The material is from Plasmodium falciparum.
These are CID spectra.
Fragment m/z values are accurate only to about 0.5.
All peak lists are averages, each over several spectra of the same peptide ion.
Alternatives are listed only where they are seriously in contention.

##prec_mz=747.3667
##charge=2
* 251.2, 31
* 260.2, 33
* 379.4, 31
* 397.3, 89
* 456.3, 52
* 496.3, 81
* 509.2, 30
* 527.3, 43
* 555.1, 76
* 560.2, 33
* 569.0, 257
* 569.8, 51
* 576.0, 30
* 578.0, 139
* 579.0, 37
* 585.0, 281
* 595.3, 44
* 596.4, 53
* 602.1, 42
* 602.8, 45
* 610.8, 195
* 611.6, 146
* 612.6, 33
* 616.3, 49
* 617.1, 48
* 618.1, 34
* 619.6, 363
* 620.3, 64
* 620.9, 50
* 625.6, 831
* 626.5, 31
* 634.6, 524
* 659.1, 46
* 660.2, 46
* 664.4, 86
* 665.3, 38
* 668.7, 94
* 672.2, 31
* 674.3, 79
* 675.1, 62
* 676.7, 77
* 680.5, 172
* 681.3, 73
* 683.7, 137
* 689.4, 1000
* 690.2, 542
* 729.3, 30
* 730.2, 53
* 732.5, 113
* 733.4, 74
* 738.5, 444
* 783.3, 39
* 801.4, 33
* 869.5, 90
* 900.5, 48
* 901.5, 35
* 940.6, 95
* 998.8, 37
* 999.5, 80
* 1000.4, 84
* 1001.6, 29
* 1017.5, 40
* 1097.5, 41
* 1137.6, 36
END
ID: TGS[+79.9663]VEAHHVVHIK (prob. 80%) or T[+79.9663]GSVEAHHVVHIK (prob. 15%)
Fragment assignments for the first candidate:
- y2, 260.2
- y3, 397.3
- b5-H3PO4, 456.3
- y4, 496.3
- b6-H3PO4, 527.3
- b11-H3PO4^2, 569.0
- y10^2, 585.0
- y5, 595.3
- y11-H3PO4^2, 619.6
- b12-H3PO4^2, 625.6
- b7-H3PO4, 664.4
- b7-H3PO4 iso1, 665.3
- y11^2, 668.7
- y6, 732.5
- parent-H2O^2, 738.5
- b8-H3PO4, 801.4
- y7, 869.5
- b9-H3PO4, 900.5
- b9-H3PO4 iso1, 901.5
- y8, 940.6
- b10-H3PO4, 999.5
- b10, 1097.5